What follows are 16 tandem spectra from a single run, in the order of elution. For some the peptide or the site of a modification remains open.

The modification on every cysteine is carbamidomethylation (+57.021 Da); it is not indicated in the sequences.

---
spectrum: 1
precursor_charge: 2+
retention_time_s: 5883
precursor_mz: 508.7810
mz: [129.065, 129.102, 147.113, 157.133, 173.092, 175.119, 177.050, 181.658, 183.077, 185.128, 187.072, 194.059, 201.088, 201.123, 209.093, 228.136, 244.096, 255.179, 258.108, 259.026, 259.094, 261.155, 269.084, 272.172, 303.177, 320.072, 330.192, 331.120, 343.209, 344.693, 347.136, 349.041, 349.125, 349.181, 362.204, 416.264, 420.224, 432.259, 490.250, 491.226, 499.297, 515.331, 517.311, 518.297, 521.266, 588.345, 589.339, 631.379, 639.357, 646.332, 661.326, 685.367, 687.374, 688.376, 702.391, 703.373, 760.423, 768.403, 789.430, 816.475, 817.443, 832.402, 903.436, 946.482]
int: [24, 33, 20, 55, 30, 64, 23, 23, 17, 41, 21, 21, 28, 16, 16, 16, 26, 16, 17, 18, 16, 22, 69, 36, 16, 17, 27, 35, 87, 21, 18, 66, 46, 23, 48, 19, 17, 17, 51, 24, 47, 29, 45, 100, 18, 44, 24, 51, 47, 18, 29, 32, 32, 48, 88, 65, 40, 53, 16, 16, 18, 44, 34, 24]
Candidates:
  EAINATIQR at M+1 (confidence 99%)
Theoretical neutral mass: 1014.5458 Da; Taxon: Mycobacterium tuberculosis
Marked peaks: 175.119: y1; 303.177: y2; 416.264: y3; 517.311: y4; 588.345: y5; 702.391: y6; 201.088: b2; 499.297: y4-18; 685.367: y6-17; 183.077: b2-18; 173.092: a2

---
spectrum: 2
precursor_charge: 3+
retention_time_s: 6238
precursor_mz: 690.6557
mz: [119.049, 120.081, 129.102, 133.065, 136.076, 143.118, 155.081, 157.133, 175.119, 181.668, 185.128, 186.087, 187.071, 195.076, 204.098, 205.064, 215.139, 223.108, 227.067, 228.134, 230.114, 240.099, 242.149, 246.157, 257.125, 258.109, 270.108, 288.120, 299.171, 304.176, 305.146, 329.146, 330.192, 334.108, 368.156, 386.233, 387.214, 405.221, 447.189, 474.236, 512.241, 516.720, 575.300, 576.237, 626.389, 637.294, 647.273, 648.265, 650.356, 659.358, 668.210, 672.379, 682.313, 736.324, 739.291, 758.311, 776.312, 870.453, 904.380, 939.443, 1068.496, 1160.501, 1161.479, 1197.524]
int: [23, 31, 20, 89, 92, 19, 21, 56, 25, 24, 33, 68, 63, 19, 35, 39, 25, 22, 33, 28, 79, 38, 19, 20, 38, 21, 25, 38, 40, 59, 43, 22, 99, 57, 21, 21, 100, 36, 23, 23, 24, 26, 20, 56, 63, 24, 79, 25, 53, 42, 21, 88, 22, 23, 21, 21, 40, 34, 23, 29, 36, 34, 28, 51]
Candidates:
  M[Oxidation]GELEAEQQQLQSYITQG at M+1 (confidence 99%)
Theoretical neutral mass: 2067.9419 Da; Taxon: Mycobacterium tuberculosis
Marked peaks: 204.098: y2; 305.146: y3; 205.064: b2; 334.108: b3; 447.189: b4; 576.237: b5; 647.273: b6; 776.312: b7; 904.380: b8; 1160.501: b10; 186.087: y2-18; 187.071: y2-17; 288.120: y3-17; 270.108: b3-64; 758.311: b7-18; 329.146: int(AEQ); 136.076: immonium Y

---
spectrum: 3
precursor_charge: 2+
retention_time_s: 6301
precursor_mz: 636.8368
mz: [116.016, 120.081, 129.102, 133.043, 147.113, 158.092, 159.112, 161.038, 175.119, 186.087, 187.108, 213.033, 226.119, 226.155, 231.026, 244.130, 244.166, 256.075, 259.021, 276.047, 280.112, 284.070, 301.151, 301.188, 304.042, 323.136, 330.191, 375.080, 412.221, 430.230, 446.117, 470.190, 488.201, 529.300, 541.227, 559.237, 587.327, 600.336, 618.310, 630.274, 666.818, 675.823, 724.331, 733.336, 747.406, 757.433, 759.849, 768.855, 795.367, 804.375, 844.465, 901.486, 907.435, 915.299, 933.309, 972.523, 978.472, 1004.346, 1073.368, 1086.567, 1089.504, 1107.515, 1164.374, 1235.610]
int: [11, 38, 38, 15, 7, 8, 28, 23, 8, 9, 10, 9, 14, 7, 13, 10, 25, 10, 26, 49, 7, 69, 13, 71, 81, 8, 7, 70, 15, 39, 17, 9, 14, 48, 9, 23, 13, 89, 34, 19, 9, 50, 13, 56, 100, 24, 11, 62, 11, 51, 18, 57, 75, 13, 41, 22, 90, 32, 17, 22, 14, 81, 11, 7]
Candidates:
  SVNAGSGINNALR (confidence 90%)
Theoretical neutral mass: 1271.6582 Da; Peptide ends: one end was not made by the enzyme
Marked peaks: 175.119: y1; 587.327: y5; 757.433: y7; 844.465: y8; 901.486: y9; 972.523: y10; 1086.567: y11; 187.108: b2; 301.151: b3; 158.092: y1-17; 159.112: a2

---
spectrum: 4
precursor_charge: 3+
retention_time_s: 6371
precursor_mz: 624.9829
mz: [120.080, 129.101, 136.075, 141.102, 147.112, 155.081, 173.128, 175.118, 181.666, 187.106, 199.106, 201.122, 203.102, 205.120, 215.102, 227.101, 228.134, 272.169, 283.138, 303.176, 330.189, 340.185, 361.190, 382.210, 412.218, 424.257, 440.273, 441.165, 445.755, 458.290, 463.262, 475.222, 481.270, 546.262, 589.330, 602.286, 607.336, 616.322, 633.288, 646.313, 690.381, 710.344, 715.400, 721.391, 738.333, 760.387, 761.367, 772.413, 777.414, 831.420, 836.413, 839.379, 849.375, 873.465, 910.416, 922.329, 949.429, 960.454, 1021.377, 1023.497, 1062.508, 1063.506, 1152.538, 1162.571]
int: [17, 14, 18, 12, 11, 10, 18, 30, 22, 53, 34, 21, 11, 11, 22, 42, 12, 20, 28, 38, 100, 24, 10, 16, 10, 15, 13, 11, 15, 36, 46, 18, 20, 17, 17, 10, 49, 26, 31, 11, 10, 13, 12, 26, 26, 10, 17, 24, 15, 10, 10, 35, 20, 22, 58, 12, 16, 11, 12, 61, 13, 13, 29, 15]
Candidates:
  DVNPANVVLTSQSAGDQR at M+2 (confidence 99%)
Theoretical neutral mass: 1869.9181 Da; Taxon: Mycobacterium tuberculosis
Marked peaks: 175.118: y1; 303.176: y2; 475.222: y4; 546.262: y5; 633.288: y6; 949.429: y9; 1062.508: y10; 215.102: b2; 710.344: b7; 187.106: a2; 1063.506: y10 M+1

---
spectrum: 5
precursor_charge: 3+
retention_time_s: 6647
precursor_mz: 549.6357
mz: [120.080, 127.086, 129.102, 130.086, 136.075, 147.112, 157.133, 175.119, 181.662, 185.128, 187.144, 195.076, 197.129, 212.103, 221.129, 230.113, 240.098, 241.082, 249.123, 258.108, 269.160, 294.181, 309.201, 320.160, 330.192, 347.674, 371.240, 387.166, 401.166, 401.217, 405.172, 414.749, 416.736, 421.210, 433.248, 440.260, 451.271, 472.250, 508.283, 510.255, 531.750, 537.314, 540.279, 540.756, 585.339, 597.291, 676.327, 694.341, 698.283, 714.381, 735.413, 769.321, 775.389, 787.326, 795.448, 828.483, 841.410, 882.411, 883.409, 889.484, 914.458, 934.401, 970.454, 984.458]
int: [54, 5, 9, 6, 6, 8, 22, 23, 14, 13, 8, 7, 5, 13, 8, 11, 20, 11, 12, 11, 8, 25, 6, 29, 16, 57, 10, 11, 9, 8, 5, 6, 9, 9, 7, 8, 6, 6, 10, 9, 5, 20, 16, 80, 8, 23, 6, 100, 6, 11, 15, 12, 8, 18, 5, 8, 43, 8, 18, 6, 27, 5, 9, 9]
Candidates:
  AALDATTIGPPTPPPAR at M+1 (confidence 90%)
Theoretical neutral mass: 1644.8835 Da; Taxon: Mycobacterium tuberculosis
Marked peaks: 175.119: y1; 440.260: y4; 537.314: y5; 269.160: y5^2; 735.413: y7; 416.736: y8^2; 889.484: y9

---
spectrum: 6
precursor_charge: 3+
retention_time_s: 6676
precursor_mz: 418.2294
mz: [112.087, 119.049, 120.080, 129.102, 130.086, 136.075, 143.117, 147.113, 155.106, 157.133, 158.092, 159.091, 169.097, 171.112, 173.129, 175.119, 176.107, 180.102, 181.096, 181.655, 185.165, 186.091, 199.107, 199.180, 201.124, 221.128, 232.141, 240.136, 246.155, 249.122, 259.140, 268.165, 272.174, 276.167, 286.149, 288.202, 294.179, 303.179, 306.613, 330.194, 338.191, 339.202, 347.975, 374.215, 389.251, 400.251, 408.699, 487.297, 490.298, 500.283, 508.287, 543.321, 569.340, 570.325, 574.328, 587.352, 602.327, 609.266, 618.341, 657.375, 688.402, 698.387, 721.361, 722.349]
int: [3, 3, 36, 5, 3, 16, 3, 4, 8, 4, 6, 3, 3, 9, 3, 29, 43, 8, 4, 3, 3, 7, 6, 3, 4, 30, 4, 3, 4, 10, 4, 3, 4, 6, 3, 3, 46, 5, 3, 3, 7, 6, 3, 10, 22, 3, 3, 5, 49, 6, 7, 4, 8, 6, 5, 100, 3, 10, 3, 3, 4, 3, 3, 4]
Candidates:
  APAVPVDDLAQR at M+1 (confidence 90%)
Theoretical neutral mass: 1250.6619 Da
Marked peaks: 175.119: y1; 303.179: y2; 374.215: y3; 487.297: y4; 602.327: y5; 169.097: b2; 240.136: b3; 339.202: b4; 158.092: y1-17; 286.149: y2-17; 112.087: immonium R-17

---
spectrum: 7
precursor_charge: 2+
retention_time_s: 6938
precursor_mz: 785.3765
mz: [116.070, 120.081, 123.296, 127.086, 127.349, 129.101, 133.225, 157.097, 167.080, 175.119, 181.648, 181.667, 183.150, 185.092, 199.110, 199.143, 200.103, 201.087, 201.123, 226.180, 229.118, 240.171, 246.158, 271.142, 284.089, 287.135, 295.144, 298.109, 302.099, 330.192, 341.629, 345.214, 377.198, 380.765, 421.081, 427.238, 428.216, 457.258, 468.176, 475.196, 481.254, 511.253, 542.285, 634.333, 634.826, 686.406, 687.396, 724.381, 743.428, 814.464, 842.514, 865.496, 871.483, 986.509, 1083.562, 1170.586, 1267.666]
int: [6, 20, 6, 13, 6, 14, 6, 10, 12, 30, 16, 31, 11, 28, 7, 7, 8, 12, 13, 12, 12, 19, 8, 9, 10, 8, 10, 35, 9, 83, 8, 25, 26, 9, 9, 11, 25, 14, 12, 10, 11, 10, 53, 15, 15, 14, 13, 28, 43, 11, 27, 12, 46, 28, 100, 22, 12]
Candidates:
  EGDPSPDGAGPLVMAR at M+1 (confidence 99%)
Theoretical neutral mass: 1567.7301 Da; Taxon: Mycobacterium tuberculosis
Marked peaks: 175.119: y1; 246.158: y2; 377.198: y3; 686.406: y6; 743.428: y7; 814.464: y8; 871.483: y9; 986.509: y10; 1083.562: y11; 542.285: y11^2; 1170.586: y12; 1267.666: y13; 634.333: y13^2; 302.099: b3; 284.089: b3-18; 468.176: b5-18; 157.097: int(PS-28); 167.080: int(PS-18); 185.092: int(PS)

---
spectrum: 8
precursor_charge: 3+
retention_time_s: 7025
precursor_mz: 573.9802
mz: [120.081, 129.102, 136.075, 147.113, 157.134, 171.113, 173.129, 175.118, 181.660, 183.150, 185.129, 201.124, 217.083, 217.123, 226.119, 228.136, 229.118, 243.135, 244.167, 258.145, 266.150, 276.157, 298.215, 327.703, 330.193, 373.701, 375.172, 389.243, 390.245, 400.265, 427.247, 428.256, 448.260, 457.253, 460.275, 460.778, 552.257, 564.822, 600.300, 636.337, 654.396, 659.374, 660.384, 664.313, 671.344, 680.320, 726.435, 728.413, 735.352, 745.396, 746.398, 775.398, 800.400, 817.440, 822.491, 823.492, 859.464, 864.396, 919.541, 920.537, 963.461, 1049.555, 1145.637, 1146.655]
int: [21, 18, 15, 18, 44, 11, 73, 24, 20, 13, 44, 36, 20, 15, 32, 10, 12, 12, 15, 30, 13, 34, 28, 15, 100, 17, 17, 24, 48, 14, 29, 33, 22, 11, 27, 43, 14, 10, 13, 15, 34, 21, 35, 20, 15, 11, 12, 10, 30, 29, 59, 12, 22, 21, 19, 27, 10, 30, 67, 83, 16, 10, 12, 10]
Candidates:
  TVGLGM[Oxidation]PQPPAPTLAPR at M+1 (confidence 70%)
  another sequence or form (confidence 30%)
Marked peaks: 175.118: y1; 654.396: y6; 327.703: y6^2; 822.491: y8; 919.541: y9; 460.275: y9^2; 201.124: b2; 258.145: b3; 428.256: b5; 800.400: b8; 173.129: a2; 228.136: int(GLG); 266.150: int(PPA); 375.172: int(GLGM[Oxidation]); 460.778: y9^2 M+1; 823.492: y8 M+1; 920.537: y9 M+1

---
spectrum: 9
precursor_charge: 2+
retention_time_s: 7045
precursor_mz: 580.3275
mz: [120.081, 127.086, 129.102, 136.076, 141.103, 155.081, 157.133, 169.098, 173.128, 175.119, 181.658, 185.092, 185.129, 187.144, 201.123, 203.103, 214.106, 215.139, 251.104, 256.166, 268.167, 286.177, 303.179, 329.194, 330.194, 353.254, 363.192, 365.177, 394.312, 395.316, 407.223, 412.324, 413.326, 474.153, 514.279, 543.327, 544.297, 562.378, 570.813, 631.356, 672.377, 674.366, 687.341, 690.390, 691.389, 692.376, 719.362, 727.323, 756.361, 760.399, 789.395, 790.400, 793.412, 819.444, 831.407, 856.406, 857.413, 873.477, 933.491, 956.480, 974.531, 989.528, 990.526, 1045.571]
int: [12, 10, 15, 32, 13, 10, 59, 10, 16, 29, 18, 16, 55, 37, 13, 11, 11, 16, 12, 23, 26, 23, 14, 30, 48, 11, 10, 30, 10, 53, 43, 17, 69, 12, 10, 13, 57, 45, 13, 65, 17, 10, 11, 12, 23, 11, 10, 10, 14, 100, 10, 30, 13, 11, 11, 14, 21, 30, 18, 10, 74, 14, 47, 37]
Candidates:
  IATLESQLQR at M+1 (confidence 99%)
Theoretical neutral mass: 1157.6404 Da; Taxon: Mycobacterium tuberculosis
Marked peaks: 175.119: y1; 303.179: y2; 631.356: y5; 760.399: y6; 873.477: y7; 974.531: y8; 1045.571: y9; 185.129: b2; 286.177: b3; 514.279: y9-18^2; 268.167: b3-18; 157.133: a2

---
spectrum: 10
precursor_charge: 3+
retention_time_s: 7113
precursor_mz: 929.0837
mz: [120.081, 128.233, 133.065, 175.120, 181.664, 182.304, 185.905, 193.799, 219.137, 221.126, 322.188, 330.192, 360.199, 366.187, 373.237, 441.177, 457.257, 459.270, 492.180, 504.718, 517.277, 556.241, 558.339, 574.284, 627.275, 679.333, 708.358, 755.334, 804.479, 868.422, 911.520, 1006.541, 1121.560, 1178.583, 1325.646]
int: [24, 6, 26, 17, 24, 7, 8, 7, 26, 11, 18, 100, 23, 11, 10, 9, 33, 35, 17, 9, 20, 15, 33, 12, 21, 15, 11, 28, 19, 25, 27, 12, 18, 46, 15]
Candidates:
  PSGGQEAQICDSETFGDSDFVVVANR (confidence 99%)
Theoretical neutral mass: 2784.2297 Da; Taxon: Mycobacterium tuberculosis; Peptide ends: one end was not made by the enzyme
Marked peaks: 175.120: y1; 360.199: y3; 459.270: y4; 558.339: y5; 804.479: y7; 1006.541: y9; 1121.560: y10; 1178.583: y11; 1325.646: y12; 556.241: b6; 627.275: b7; 755.334: b8; 868.422: b9; 120.081: immonium F

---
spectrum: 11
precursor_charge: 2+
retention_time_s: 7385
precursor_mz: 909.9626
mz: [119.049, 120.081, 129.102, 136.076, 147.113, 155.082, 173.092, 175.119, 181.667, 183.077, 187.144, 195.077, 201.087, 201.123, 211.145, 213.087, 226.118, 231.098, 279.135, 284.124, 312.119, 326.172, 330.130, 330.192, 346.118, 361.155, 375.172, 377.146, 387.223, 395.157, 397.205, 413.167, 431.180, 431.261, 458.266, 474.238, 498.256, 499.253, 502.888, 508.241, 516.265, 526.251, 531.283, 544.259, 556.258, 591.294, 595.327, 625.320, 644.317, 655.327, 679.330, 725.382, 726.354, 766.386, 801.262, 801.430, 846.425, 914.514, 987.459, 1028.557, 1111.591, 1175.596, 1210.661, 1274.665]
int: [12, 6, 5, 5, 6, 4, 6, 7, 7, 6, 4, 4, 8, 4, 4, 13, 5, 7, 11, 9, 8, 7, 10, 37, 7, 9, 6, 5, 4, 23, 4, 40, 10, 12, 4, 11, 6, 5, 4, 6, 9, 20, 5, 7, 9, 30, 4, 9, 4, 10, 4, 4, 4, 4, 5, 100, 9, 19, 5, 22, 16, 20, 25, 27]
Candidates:
  EAETIVM[Oxidation]NLPICGQVK at M+1 (confidence 99%)
Theoretical neutral mass: 1816.9063 Da; Taxon: Mycobacterium tuberculosis
Marked peaks: 147.113: y1; 431.261: y4; 591.294: y5; 801.430: y7; 914.514: y8; 1028.557: y9; 1175.596: y10; 1274.665: y11; 201.087: b2; 330.130: b3; 431.180: b4; 544.259: b5; 129.102: y1-18; 1111.591: y10-64; 1210.661: y11-64; 183.077: b2-18; 312.119: b3-18; 413.167: b4-18; 526.251: b5-18; 625.320: b6-18; 173.092: a2; 516.265: a5; 211.145: int(LP); 213.087: int(ET-18); 231.098: int(ET); 346.118: int(CGQ); 361.155: int(VM[Oxidation]N); 375.172: int(M[Oxidation]NL); 474.238: int(IVM[Oxidation]N); 556.258: int(PICGQ); 655.327: int(PICGQV)

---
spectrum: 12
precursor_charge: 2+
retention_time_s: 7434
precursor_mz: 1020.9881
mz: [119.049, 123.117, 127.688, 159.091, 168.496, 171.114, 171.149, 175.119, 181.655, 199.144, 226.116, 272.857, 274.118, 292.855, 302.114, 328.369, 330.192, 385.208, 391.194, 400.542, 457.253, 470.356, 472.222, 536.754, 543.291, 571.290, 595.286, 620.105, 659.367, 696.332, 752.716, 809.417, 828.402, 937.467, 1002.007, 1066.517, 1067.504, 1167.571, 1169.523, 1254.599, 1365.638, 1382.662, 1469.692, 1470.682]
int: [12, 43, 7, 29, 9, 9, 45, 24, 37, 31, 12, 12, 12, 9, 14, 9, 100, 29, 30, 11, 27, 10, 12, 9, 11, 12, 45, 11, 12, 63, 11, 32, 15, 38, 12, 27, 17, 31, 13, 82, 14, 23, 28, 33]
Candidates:
  VVADWSQSTEQITGFSER at M+1 (confidence 99%)
Theoretical neutral mass: 2038.9596 Da; Taxon: Mycobacterium tuberculosis
Marked peaks: 175.119: y1; 391.194: y3; 595.286: y5; 696.332: y6; 809.417: y7; 937.467: y8; 1066.517: y9; 1167.571: y10; 1254.599: y11; 1382.662: y12; 1469.692: y13; 199.144: b2; 385.208: b4; 571.290: b5; 1365.638: y12-17; 171.149: a2; 543.291: a5; 171.114: int(VA); 274.118: int(WS); 302.114: int(DW); 472.222: int(VADW); 159.091: immonium W

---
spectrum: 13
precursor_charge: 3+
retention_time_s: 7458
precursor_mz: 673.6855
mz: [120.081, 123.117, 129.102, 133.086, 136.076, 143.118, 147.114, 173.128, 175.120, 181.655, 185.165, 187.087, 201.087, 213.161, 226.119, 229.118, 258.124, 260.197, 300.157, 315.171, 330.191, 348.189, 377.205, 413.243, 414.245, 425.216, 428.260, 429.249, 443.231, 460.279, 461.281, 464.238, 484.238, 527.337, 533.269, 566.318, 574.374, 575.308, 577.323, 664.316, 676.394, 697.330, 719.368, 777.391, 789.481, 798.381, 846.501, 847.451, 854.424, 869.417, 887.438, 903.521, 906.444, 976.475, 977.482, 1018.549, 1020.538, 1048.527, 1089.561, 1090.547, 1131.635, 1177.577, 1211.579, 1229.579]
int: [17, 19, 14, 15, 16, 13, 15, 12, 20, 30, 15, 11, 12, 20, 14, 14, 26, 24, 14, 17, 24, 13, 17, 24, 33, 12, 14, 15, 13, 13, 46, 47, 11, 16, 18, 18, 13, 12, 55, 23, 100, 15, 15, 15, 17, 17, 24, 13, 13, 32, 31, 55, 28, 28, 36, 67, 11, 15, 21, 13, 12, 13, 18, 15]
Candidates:
  GAGSGLSGGATALDGGIVLSTEK at M+1 (confidence 99%)
Theoretical neutral mass: 2017.0328 Da; Taxon: Mycobacterium tuberculosis
Marked peaks: 147.114: y1; 377.205: y3; 464.238: y4; 577.323: y5; 676.394: y6; 789.481: y7; 846.501: y8; 903.521: y9; 1018.549: y10; 1131.635: y11; 566.318: y11^2; 443.231: b6; 887.438: b12; 1229.579: b16; 129.102: y1-18; 330.191: y6-17^2; 425.216: b6-18; 697.330: b10-18; 798.381: b11-18; 869.417: b12-18; 1211.579: b16-18; 185.165: int(IV-28); 213.161: int(IV); 229.118: int(LD); 300.157: int(ALD); 315.171: int(GSGL)

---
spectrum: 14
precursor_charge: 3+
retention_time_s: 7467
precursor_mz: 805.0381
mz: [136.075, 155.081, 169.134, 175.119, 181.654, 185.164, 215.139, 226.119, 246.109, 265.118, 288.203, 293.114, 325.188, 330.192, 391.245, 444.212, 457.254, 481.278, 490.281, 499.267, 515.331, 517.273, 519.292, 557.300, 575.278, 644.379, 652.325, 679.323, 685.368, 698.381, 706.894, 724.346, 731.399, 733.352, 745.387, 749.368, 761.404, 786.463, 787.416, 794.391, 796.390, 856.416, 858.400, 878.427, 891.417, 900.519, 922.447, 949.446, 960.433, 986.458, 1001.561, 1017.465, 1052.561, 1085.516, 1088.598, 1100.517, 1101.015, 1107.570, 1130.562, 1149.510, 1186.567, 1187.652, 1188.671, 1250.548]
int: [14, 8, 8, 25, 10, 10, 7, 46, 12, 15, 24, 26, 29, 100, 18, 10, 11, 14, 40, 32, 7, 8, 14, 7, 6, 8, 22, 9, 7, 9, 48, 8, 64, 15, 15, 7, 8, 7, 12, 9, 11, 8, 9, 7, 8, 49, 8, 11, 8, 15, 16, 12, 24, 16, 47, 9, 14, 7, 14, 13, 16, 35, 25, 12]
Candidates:
  NTVEIVSGICECTAEAM[Oxidation]QDLR at M+1 (confidence 50%)
  another sequence or form (confidence 50%)
Marked peaks: 175.119: y1; 288.203: y2; 749.368: y6; 949.446: y8; 1149.510: y20^2; 444.212: b4; 557.300: b5; 685.368: y6-64

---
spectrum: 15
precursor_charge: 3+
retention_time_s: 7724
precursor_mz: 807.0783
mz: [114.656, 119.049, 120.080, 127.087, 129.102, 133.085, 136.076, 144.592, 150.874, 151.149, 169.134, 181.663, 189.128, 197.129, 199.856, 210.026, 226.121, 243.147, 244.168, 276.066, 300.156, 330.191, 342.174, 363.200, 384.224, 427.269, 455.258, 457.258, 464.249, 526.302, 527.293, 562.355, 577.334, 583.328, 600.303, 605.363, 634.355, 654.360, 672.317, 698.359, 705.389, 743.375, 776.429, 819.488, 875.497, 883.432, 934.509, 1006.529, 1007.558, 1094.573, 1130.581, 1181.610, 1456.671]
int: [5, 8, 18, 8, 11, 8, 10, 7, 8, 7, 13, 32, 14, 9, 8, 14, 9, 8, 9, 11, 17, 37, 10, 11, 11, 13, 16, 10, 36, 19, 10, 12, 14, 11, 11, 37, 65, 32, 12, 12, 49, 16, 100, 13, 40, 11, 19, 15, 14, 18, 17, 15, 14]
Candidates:
  AGAALAAGAPVLCDSSMVAAGITTSR at M+1 (confidence 99%)
Theoretical neutral mass: 2417.2043 Da; Taxon: Mycobacterium tuberculosis
Marked peaks: 363.200: y3; 464.249: y4; 577.334: y5; 634.355: y6; 705.389: y7; 776.429: y8; 875.497: y9; 1006.529: y10; 384.224: b5; 455.258: b6; 526.302: b7; 583.328: b8; 654.360: b9; 427.269: a6; 169.134: int(PV-28); 197.129: int(PV); 226.121: int(GAP); 276.066: int(CD)

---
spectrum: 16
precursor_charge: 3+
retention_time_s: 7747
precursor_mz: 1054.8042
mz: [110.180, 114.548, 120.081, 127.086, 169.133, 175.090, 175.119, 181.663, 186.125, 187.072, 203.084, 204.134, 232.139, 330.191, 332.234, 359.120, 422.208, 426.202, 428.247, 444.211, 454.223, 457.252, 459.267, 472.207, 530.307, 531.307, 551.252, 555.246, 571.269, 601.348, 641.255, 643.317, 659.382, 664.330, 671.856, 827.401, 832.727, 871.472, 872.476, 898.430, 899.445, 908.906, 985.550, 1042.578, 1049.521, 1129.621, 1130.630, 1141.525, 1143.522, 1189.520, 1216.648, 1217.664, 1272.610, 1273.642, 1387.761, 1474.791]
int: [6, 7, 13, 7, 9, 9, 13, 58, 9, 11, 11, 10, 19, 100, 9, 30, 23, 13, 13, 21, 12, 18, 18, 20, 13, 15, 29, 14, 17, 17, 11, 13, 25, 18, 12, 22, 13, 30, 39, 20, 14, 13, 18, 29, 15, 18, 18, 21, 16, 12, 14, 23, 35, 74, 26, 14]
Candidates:
  DADGIVTLTMDDPSGSTNVMNEAYIESMGK at M+1 (confidence 90%)
Theoretical neutral mass: 3160.3886 Da; Taxon: Mycobacterium tuberculosis
Marked peaks: 204.134: y2; 422.208: y4; 551.252: y5; 664.330: y6; 827.401: y7; 898.430: y8; 1141.525: y10; 187.072: b2; 359.120: b4; 472.207: b5; 571.269: b6; 186.125: y2-18; 444.211: a5

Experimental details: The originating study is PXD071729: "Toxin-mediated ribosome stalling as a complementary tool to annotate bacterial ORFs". Sample from Mycobacterium tuberculosis H37Rv. The protease used was trypsin. MS instrument: Orbitrap Eclipse.